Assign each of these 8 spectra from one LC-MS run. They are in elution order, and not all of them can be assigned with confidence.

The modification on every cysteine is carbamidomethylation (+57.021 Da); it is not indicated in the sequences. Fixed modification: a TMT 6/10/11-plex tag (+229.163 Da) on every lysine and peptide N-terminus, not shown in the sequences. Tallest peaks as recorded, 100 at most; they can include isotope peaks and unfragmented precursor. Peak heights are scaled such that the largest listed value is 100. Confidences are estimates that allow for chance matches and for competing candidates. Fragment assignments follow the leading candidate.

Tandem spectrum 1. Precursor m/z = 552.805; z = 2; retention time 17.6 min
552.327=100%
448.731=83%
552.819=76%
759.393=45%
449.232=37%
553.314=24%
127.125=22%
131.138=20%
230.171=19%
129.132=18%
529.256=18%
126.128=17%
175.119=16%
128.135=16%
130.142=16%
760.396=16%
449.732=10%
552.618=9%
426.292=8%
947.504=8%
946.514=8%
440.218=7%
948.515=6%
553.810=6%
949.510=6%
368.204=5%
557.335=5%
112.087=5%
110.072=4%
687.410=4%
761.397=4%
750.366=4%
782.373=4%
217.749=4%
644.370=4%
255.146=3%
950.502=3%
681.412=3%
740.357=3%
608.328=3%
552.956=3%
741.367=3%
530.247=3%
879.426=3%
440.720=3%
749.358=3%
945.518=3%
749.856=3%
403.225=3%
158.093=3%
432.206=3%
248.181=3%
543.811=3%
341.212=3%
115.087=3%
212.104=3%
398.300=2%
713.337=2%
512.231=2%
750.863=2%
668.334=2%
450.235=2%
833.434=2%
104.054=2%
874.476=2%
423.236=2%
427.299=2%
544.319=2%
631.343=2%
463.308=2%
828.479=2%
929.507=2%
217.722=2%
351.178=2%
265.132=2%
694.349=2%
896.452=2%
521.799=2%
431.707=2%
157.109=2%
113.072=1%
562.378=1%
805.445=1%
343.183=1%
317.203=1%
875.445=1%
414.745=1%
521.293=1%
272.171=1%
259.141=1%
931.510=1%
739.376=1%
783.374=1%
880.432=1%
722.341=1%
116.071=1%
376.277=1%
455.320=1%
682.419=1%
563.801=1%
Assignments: 175.119 is y1+ | 272.171 is y2+ | 317.203 is b1+ | 521.293 is b3+ | 608.328 is b4+ | 833.434 is b6+ | 157.109 is y1-H2O+ | 158.093 is y1-NH3+ | 255.146 is y2-NH3+ | 805.445 is a6+ | 112.087 is imm R-NH3 | 230.171 is cleaved tag | 126.128 is reporter ion | 127.125 is reporter ion | 128.135 is reporter ion | 129.132 is reporter ion | 130.142 is reporter ion | 131.138 is reporter ion
Interpretation: SGFSPQPR (50%)

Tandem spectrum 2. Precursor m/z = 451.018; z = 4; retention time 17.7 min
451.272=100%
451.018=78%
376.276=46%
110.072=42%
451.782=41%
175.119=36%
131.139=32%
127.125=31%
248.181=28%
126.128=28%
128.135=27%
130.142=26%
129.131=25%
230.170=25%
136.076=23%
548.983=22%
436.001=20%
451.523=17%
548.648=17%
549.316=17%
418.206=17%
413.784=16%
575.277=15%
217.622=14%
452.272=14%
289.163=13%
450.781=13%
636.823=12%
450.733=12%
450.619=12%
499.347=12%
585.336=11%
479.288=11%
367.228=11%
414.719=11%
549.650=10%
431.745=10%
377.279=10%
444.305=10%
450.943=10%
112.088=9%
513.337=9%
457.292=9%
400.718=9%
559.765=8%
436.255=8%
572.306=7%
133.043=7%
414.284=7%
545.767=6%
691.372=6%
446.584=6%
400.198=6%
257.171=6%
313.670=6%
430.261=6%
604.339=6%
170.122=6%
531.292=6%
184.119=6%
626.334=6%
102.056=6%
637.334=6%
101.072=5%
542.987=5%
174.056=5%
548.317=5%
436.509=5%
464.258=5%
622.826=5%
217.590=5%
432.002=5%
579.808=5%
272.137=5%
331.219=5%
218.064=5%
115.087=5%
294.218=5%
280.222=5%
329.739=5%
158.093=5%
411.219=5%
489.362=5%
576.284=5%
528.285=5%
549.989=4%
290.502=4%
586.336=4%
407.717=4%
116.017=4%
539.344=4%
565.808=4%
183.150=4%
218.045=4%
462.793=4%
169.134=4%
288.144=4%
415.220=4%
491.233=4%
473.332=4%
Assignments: nothing assigned
Interpretation: no confident match

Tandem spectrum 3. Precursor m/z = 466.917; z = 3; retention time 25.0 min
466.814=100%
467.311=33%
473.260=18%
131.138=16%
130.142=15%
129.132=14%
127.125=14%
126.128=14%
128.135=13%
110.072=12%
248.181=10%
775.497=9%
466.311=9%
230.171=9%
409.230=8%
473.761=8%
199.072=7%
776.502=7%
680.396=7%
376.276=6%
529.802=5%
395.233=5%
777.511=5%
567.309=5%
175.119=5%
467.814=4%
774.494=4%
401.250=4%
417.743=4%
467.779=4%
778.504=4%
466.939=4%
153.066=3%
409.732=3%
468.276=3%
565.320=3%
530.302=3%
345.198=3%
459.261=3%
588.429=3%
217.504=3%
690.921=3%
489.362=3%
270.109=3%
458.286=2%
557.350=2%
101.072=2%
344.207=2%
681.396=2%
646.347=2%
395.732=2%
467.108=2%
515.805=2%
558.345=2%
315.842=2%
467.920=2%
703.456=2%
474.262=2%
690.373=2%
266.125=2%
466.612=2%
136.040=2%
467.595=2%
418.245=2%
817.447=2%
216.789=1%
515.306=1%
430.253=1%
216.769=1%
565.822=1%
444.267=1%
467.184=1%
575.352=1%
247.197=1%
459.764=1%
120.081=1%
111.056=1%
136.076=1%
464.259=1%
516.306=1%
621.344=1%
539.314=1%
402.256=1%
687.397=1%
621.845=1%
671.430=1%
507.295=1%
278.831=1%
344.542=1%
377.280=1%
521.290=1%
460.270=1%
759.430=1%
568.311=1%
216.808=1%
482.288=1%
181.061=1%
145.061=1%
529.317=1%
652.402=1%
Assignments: nothing assigned
Interpretation: none found

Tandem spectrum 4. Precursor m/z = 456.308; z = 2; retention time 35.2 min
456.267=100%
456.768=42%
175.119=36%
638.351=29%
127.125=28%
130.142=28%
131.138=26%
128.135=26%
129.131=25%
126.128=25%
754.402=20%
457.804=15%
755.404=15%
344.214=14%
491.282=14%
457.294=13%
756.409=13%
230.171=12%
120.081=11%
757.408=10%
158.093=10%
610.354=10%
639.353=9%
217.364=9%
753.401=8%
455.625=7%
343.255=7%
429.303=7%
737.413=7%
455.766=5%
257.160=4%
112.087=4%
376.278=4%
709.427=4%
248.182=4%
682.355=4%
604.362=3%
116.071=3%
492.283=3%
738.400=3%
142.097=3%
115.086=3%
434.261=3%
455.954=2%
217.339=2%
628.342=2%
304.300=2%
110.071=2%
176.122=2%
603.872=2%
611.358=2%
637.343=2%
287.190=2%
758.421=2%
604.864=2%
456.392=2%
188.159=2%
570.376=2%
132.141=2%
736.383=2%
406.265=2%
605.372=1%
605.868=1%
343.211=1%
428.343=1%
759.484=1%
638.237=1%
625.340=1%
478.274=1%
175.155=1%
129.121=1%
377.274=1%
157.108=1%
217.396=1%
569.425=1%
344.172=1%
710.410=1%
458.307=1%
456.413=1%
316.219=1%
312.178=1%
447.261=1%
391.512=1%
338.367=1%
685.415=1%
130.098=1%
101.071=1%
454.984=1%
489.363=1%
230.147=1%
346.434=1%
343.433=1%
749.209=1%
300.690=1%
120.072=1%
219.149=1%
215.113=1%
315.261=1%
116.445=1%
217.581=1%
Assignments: nothing assigned
Interpretation: not identified

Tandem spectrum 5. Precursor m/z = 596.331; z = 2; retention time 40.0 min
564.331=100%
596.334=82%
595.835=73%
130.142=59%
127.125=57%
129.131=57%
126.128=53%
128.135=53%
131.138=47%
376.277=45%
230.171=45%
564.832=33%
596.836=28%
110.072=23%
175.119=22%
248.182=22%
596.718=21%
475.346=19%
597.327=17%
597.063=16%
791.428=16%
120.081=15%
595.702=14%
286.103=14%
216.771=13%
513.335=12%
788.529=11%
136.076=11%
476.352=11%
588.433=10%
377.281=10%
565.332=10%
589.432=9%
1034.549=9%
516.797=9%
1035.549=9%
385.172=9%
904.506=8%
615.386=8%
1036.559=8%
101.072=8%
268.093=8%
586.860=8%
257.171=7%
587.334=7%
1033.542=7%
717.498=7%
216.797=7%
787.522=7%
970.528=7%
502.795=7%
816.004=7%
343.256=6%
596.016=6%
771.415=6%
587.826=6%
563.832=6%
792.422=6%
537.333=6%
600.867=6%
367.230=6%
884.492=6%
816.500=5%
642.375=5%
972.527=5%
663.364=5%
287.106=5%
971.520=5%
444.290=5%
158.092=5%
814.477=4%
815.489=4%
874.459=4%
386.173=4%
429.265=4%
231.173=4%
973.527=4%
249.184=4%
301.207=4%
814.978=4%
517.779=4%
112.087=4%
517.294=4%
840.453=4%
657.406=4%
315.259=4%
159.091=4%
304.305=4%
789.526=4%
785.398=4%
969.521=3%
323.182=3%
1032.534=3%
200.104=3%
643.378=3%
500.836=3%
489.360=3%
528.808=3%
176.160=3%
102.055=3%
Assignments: nothing assigned
Interpretation: no reliable match
Part of the spectrum fits: AQFSQILEEHK (3+), giving 376.277 is y1+ | 429.265 is b2+ | 513.335 is y2+ | 642.375 is y3+ | 663.364 is b4+ | 771.415 is y4+ | 791.428 is b5+ | 904.506 is b6+

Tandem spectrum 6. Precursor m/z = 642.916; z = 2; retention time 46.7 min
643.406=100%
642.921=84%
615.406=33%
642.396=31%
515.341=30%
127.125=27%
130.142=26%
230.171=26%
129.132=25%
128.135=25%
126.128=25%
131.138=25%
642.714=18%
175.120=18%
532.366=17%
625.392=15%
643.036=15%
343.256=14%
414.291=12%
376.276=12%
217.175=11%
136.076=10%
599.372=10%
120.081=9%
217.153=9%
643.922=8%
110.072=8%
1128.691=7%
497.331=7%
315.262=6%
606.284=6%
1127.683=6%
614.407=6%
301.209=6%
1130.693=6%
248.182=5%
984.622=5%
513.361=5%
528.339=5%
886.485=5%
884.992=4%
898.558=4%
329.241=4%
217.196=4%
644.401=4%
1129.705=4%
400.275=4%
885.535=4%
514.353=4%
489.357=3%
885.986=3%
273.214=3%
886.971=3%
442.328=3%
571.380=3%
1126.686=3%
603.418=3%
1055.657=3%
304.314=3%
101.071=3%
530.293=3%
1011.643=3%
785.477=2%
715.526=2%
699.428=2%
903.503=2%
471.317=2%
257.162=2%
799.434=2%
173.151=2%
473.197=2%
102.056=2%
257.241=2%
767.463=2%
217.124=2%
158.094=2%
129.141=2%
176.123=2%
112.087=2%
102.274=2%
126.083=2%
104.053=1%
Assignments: 175.120 is y1+ | 984.622 is y9+ | 301.209 is b1+ | 400.275 is b2+ | 528.339 is b3+ | 785.477 is b6+ | 898.558 is b7+ | 1011.643 is b8+ | 158.094 is y1-NH3+ | 257.162 is y2-NH3+ | 767.463 is b6-H2O+ | 273.214 is a1+ | 101.071 is imm Q | 112.087 is imm R-NH3 | 230.171 is cleaved tag | 126.128 is reporter ion | 127.125 is reporter ion | 128.135 is reporter ion | 129.132 is reporter ion | 129.141 is reporter ion | 130.142 is reporter ion | 131.138 is reporter ion | 176.123 is y1+ 13C
Interpretation: AVQLGSLLVR (85%)

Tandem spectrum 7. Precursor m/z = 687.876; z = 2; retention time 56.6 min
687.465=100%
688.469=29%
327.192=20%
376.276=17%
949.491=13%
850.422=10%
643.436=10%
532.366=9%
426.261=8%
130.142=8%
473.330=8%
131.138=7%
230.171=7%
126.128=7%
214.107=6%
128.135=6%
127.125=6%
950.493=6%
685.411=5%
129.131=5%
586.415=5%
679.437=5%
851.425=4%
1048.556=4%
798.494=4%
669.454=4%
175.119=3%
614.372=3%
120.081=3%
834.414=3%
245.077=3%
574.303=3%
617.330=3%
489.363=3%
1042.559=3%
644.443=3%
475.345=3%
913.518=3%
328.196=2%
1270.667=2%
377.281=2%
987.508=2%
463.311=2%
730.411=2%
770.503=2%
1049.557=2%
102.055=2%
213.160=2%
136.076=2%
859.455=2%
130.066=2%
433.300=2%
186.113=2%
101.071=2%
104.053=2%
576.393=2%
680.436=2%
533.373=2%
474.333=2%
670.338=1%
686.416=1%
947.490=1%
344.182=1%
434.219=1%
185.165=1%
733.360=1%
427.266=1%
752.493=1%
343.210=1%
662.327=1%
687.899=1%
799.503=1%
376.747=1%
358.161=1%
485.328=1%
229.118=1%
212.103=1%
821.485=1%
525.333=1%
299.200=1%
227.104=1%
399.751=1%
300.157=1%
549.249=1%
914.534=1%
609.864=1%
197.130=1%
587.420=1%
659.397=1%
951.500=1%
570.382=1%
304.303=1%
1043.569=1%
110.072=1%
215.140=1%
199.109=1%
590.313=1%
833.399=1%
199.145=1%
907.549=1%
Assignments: nothing assigned
Interpretation: unidentified

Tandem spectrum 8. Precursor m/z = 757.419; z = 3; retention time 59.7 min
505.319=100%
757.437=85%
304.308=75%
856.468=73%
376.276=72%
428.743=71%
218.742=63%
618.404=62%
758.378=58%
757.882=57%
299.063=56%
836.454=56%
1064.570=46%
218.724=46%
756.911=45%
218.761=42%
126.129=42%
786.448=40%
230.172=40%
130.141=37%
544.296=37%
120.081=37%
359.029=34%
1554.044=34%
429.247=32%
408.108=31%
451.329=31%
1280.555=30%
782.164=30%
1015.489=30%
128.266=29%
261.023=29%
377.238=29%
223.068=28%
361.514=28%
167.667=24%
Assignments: nothing assigned
Interpretation: no confident match

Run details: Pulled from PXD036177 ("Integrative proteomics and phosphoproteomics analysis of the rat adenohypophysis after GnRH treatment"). The sample was obtained from Rattus norvegicus. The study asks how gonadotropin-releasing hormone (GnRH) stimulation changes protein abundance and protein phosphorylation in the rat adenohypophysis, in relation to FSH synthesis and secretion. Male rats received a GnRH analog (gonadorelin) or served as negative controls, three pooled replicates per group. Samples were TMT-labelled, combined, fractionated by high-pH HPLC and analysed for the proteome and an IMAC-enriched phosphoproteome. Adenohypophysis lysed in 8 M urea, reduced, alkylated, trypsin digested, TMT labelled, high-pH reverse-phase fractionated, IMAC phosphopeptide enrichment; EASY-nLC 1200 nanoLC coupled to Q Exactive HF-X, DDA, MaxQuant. Recorded for this sample: material: adenohypophysis; multiplexed conditions: negative control and GnRH (gonadorelin) treated. Protein cleavage by trypsin. Fragmentation was done with HCD.